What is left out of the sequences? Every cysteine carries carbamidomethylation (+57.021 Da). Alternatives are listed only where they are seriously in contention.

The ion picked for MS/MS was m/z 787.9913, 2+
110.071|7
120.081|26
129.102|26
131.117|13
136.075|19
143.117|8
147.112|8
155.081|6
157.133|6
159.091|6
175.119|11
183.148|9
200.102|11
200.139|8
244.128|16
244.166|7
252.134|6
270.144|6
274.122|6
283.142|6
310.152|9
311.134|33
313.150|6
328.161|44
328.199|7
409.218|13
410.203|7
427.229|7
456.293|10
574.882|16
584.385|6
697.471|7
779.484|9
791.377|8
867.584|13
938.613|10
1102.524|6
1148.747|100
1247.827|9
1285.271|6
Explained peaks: y1 (175.119); b2 (200.102); b3-H2O (310.152); b3-NH3 (311.134); b3 (328.161); b4-H2O (409.218); b4-NH3 (410.203); b4 (427.229); y4 (456.293); y11^2+ (574.882); y5 (584.385); y6 (697.471); parent-NH3^2+ (779.484); y8 (867.584); y9 (938.613); y11 (1148.747); y12 (1247.827)
Suggested sequence: QAQVPLAAVIKPLAR
Confidence: 0.99
Next best: none
Modifications: none | Molecular formula: C72H127N21O18 | Precursor error: +0.8 ppm | Intensity explained: 59% | Bond coverage: 9 of 14 | Organism: Mus musculus | Observed mass: 1573.968 Da | Order not shown by the fragments: Q1-A2, P5-L6, A8-V9, P12-A14

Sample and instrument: This sample is of Mus musculus origin. The study identifies proteins that interact with the m6A reader Ythdf2 in newborn (P0) mouse forebrain, and asks how m6A loss changes these interactions. Forebrain lysates from Mettl14 Nestin-Cre conditional knockout and wild-type mice were immunoprecipitated with an anti-Ythdf2 antibody or with control IgG, and the bound proteins were analysed by LC-MS/MS. Sample details: strain: C57BL/6; material: forebrain; time: postnatal day 0; genotype: Mettl14 conditional knockout (Nestin-Cre); treatment: Ythdf2 antibody pull-down; extract: co-immunoprecipitation, in-gel digest. Proteins were cut into peptides with trypsin. Instrument: Q Exactive Plus; fragmentation: HCD.